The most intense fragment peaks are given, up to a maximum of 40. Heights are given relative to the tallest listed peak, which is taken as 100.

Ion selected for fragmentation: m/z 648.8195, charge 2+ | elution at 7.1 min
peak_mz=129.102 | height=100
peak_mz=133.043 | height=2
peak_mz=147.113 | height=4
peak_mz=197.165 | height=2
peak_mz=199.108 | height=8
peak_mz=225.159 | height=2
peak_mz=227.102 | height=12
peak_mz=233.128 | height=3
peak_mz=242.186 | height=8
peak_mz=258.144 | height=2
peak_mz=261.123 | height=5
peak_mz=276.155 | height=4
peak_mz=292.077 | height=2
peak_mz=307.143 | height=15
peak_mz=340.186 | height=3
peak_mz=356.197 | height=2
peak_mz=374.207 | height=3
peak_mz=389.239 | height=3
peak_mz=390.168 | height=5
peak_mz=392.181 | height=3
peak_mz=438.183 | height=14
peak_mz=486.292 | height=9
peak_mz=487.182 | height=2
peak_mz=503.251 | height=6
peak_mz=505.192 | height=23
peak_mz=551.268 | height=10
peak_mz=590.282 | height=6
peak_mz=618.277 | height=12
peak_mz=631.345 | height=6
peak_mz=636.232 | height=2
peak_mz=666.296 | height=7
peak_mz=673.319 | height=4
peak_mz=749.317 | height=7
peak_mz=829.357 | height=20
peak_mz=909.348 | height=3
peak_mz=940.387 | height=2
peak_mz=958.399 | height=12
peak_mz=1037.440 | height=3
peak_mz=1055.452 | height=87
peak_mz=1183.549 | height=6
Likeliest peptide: LKPEYDIMC(cam)K 99%
Molecular formula: C57H93N13O17S2
Calculated mass: 1295.6254 Da
Precursor error: -0.7 ppm
Explained intensity: 87%
Backbone bonds with an ion: 9 of 9
Measured neutral mass: 1295.624 Da
Fragment assignments: 129.102: y1-H2O, 133.043: immonium C(cam), 147.113: y1, 199.108: PE-CO internal, 225.159: b2-NH3, 227.102: PE internal, 242.186: b2, 292.077: MC(cam) internal, 307.143: y2, 390.168: PEY internal, 392.181: YDI internal, 438.183: y3, 505.192: PEYD internal, 551.268: y4, 618.277: PEYDI internal, 631.345: b5, 666.296: y5, 749.317: PEYDIM internal, 829.357: y6, 940.387: y7-H2O, 958.399: y7, 1037.440: y8-H2O, 1055.452: y8, 1183.549: y9

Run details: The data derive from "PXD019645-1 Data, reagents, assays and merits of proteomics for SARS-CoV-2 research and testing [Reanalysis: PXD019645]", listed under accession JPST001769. Cell line proteomes, likely fractionated for deep coverage and in part stable isotope labelled; LC-MS/MS on Orbitrap Fusion Lumos; reprocessed with MaxQuant. Digest: trypsin. For these measurements the instrument was Orbitrap Fusion Lumos.